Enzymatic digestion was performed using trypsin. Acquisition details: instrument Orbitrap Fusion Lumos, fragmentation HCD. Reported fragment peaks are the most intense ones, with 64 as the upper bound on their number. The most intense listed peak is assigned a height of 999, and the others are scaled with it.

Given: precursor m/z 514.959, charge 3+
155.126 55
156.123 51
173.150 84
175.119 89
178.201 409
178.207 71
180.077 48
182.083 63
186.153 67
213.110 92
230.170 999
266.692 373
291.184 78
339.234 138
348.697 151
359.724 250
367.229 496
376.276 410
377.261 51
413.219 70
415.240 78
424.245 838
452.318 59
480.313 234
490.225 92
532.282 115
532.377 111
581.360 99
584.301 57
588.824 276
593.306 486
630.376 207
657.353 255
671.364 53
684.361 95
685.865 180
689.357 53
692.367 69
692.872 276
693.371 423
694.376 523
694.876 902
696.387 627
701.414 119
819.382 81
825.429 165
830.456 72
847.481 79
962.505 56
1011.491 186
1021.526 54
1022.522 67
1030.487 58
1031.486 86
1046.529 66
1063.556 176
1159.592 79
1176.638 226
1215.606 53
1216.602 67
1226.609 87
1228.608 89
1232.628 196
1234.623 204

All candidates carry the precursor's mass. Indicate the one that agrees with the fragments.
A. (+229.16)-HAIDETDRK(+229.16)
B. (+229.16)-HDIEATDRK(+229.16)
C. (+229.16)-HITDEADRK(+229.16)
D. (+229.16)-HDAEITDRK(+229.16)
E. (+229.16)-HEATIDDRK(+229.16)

Selected: C, (+229.16)-HITDEADRK(+229.16).

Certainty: confident
Fragment assignments:
- 230.170: cleaved tag
- 424.245: y5^2
- 696.387: b4
- 367.229: b1
- 376.276: y1
- 266.692: y2^2
- 588.824: y8^2
- 359.724: y4^2
- 480.313: b2
- 1176.638: y8
- 630.376: y3-NH3
- 1011.491: b7
- 1063.556: y7
- 825.429: b5
- 348.697: b4^2
- 339.234: a1
- 701.414: y4-NH3
- 532.282: y7^2
- 532.377: y2
- 581.360: b3
- 847.481: y5
- 415.240: y5-H2O^2
- 291.184: b3^2
- 830.456: y5-NH3
- 413.219: b5^2
- 1046.529: y7-NH3
- 452.318: a2
- 584.301: b8^2
- 962.505: y6